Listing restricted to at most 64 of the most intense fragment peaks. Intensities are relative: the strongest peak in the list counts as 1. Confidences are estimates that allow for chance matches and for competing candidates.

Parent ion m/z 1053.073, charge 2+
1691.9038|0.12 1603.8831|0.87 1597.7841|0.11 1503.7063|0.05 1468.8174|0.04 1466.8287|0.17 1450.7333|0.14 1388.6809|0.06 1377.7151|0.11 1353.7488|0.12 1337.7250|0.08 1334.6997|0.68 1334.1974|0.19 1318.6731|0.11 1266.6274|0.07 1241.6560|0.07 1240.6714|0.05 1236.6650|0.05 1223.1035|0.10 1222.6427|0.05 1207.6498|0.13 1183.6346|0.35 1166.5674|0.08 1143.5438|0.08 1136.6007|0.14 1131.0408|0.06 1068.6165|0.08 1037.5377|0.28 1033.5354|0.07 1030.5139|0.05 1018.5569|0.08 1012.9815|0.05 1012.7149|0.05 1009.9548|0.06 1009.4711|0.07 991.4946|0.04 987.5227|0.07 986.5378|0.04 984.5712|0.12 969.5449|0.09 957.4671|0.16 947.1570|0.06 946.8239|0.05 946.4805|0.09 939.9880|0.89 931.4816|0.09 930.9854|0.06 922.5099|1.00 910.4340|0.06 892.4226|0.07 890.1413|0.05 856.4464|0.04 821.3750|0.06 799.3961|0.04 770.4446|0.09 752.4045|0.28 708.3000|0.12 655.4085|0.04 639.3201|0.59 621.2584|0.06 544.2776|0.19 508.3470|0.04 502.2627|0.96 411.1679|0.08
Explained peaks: 502.2627 is y4+, 639.3201 is y5+, 752.4045 is y6+, 922.5099 is y8+, 1037.5377 is y9+, 1136.6007 is y10+, 1207.6498 is y11+, 1450.7333 is y13+, 1597.7841 is y14+, 799.3961 is y14++, 939.9880 is y17++, 508.3470 is b5+, 655.4085 is b6+, 770.4446 is b7+, 969.5449 is b9+, 1068.6165 is b10+, 1183.6346 is b11+, 1240.6714 is b12+, 1353.7488 is b13+, 1466.8287 is b14+, 1603.8831 is b15+, 1318.6731 is y12-NH3+, 930.9854 is y17-H2O++, 931.4816 is y17-NH3++, 987.5227 is y18-H2O++, 1222.6427 is b12-H2O+, 544.2776 is PALFD internal
ID: LLPALFDQAVDGLLHPETR
Est. probability: 99%
Mods: none
Calculated mass: 2104.1317 Da
Share of listed intensity explained: 68%
Cleavages seen: 12 of 18
Measured neutral mass: 2104.131 Da
Order taken from the database: P3-L5, P16-R19

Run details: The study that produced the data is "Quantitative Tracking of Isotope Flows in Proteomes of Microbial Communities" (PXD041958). Sample conditions: organism: acid mine drainage microbial community; material: biofilm; time: time point 0; setting: laboratory bioreactor, 40 °C, aerobic. The proteins underwent trypsin digestion. Instrument: LTQ Orbitrap Velos (fragmentation by CID).